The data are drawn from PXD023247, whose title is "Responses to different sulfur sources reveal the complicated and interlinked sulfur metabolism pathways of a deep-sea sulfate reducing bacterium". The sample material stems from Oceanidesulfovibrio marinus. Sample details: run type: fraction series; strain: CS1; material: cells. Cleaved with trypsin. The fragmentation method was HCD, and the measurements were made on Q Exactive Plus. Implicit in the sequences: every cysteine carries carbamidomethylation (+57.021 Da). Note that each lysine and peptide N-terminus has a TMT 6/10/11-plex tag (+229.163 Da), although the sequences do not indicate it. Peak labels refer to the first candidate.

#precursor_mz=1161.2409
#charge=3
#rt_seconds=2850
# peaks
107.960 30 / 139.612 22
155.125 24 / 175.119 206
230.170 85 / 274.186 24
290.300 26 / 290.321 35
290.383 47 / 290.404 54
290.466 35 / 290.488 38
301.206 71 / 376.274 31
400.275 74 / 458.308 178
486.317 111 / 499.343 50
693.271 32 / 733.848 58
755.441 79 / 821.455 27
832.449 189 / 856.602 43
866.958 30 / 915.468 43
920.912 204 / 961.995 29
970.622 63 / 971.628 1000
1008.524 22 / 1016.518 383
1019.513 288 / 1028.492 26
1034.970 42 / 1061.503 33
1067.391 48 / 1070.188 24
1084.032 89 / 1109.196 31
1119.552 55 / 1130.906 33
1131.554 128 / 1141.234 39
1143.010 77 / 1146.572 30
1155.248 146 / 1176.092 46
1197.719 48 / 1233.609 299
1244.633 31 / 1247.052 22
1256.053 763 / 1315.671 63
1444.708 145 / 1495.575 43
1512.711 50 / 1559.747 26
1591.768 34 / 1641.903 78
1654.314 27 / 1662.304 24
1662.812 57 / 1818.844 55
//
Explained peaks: y1 at 175.119; cleaved tag at 230.170; y2 at 274.186; b1 at 301.206; b2 at 400.275; y4 at 458.308; b5^2 at 486.317; b3 at 499.343; int. PESELD[+21.9819] at 693.271; y7 at 755.441; b11^2 at 832.449; b4 at 856.602; y8 at 915.468; b13^2 at 961.995; b5 at 971.628; y9 at 1016.518; b14^2 at 1019.513; y18^2 at 1034.970; b15^2 at 1084.032; b16^2 at 1119.552; y10 at 1131.554; y20^2 at 1143.010; p-H2O^3 at 1155.248; b17^2 at 1176.092; b7 at 1197.719; b18^2 at 1233.609; y11 at 1244.633; y22-H2O^2 at 1247.052; y22^2 at 1256.053; y12 at 1315.671; y13 at 1444.708; b23^2 at 1512.711; y14 at 1559.747; b26^2 at 1654.314; y16 at 1818.844
Proposed peptide: AVVKDPESELDCVDEAIDTCPAEAIVR, carrying a sodium ion in place of a proton (+21.982 Da) at an undetermined site (high, 90%)
Protein: Ferredoxin (DQK91_01025, A0A6P1ZMH9)
Protein positions: 32-58
Precursor neutral mass: 3480.701 Da